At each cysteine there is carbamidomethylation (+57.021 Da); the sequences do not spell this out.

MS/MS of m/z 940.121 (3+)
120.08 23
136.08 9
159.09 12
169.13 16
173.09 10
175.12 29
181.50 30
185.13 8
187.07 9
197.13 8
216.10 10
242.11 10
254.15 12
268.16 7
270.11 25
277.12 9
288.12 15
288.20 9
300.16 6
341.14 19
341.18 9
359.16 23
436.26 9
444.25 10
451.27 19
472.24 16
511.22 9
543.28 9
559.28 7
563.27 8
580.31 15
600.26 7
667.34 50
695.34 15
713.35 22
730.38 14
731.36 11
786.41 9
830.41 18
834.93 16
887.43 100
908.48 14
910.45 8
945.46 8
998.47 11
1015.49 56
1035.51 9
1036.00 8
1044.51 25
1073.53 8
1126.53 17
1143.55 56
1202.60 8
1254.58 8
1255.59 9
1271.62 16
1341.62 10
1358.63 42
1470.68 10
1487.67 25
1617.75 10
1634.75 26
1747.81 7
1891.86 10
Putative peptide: ADTALSTAPVGSLFESQQQGYSEYLR
Assignment confidence: 99%
Elemental formula: C123H188N32O44
Bond coverage: 21 of 25
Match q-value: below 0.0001
Protein: Uncharacterized protein (TGME49_289540, S8EZZ7)
Protein positions: 440-465
Protein's organism: Toxoplasma gondii
Order not shown by the fragments: A1-D2, T7-A8, P9-V10, G11-S12
Marked peaks:
ion	m/z
y7	887.43
y8	1015.49
y9	1143.55
y5	667.34
y11	1358.63
y1	175.12
y13	1634.75
b3-H2O	270.11
y18++	1044.51
y12	1487.67
immonium F	120.08
b4	359.16
b8-H2O	713.35
b4-H2O	341.14
y3	451.27
y6	830.41
y9-NH3	1126.53
b5	472.24
internal-PV-CO	169.13
y10	1271.62
b3	288.12
y4	580.31
internal-PVG	254.15
y8-NH3	998.47
b8	731.36
y16	1891.86
y12-NH3	1470.68
a5	444.25
internal-SQ	216.10
y11-NH3	1341.62
internal-TA	173.09
y2	288.20
internal-PVGS	341.18
internal-FE	277.12
b2	187.07
immonium Y	136.08
y18-H2O++	1035.51
y10-NH3 M+1	1255.59
y18-NH3++	1036.00
internal-AL	185.13
internal-PV	197.13
y4-NH3	563.27
y10-NH3	1254.58
y14	1747.81
internal-APV	268.16
b6	559.28

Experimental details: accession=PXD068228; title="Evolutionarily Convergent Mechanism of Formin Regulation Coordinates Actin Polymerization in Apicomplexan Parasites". Species of origin: Toxoplasma gondii ME49. Sample conditions: strain: ME49; extract: in-gel tryptic digest. Digest: trypsin. MS used: Orbitrap Eclipse.